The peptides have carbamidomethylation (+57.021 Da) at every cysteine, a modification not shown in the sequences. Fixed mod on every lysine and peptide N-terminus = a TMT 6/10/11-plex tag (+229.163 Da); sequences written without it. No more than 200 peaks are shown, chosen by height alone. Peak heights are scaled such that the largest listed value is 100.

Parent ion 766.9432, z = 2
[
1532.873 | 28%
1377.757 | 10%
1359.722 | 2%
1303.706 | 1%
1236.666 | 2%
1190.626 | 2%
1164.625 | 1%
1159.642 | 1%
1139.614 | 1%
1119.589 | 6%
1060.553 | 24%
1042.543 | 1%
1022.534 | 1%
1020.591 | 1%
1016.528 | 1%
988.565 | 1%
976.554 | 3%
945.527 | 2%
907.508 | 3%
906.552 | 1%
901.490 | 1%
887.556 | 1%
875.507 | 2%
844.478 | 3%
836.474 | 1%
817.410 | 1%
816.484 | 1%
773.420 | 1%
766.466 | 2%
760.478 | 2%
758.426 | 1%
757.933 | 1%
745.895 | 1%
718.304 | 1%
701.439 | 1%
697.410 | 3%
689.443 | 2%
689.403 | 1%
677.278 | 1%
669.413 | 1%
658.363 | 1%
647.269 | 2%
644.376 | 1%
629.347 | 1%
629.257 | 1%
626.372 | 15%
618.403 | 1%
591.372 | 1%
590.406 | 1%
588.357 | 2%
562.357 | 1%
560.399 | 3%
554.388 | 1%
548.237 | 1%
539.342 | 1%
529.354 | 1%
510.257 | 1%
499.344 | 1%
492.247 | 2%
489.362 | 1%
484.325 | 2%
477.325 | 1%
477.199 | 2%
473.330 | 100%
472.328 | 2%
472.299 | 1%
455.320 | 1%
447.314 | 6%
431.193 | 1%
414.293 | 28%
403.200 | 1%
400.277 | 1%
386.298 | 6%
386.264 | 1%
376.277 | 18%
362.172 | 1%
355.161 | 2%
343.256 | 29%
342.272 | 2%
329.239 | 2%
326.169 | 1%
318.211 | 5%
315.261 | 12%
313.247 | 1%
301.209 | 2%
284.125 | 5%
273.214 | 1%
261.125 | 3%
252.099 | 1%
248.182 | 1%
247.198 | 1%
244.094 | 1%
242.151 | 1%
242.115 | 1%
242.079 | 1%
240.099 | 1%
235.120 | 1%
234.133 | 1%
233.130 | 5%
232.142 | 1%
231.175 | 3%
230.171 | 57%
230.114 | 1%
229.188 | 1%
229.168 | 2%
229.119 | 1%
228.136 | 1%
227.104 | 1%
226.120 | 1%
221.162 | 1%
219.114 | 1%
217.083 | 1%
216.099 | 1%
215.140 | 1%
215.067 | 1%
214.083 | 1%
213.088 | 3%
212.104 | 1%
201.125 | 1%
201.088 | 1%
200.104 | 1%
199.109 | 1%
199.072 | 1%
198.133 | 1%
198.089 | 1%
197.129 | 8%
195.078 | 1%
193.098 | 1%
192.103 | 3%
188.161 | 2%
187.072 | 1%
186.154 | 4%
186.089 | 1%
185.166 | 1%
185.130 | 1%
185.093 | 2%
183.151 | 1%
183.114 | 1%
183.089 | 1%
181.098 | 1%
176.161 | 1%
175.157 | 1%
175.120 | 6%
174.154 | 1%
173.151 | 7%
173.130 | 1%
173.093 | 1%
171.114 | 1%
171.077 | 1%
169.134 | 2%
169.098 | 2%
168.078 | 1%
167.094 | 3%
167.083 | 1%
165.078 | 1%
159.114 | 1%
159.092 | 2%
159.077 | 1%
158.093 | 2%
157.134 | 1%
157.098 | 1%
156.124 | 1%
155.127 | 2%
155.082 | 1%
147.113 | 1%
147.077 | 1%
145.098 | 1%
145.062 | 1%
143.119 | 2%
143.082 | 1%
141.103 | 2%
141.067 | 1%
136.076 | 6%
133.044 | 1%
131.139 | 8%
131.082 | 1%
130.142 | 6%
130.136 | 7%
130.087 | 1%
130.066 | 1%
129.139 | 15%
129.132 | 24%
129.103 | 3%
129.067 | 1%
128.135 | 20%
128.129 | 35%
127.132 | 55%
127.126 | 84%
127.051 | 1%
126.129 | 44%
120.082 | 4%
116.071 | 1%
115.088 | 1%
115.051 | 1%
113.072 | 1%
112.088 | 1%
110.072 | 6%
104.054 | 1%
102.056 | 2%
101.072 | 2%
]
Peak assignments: 376.28 is y1, 473.33 is y2, 588.36 is y3, 689.40 is y4, 836.47 is y5, 907.51 is y6, 1022.53 is y7, 1119.59 is y8, 1190.63 is y9, 343.26 is b1, 414.29 is b2, 626.37 is b4, 697.41 is b5, 844.48 is b6, 945.53 is b7, 1060.55 is b8, 455.32 is y2-18, 1042.54 is b8-18, 315.26 is a1, 386.30 is a2, 669.41 is a5, 816.48 is a6, 757.93 is prec-18(2+), 1532.87 is prec, 141.10 is int(AP-28), 159.08 is int(DA-28), 169.10 is int(AP), 185.09 is int(PD-28), 187.07 is int(DA), 199.07 is int(TD-18), 213.09 is int(PD), 217.08 is int(TD), 219.11 is int(AF), 284.13 is int(APD), 355.16 is int(APDA), 431.19 is int(PDAF), 647.27 is int(PDAFTD), 120.08 is F immonium, 230.17 is intact tag, 126.13 is reporter, 127.13 is reporter, 127.13 is reporter, 128.13 is reporter, 128.14 is reporter, 129.13 is reporter, 129.14 is reporter, 130.14 is reporter, 130.14 is reporter, 131.14 is reporter, 231.18 is intact tag 13C
Best candidate: LAPDAFTDPK
Assignment confidence: firm
Close rivals: none
PTMs: only the fixed ones
Calculated mass: 1531.8652 Da
Matched intensity: 76%
Bond coverage: 9 of 9
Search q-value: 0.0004
Measured neutral mass: 1531.872 Da
Stretches of unproven order: none

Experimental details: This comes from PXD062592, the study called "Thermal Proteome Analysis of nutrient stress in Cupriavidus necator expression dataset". The sample was sourced from Cupriavidus necator H16. Experimental condition: strain: H16; material: cells. enzyme=trypsin. The instrument in this experiment was Q Exactive. Fragments with a clear isotope pattern were recalculated as singly charged ions.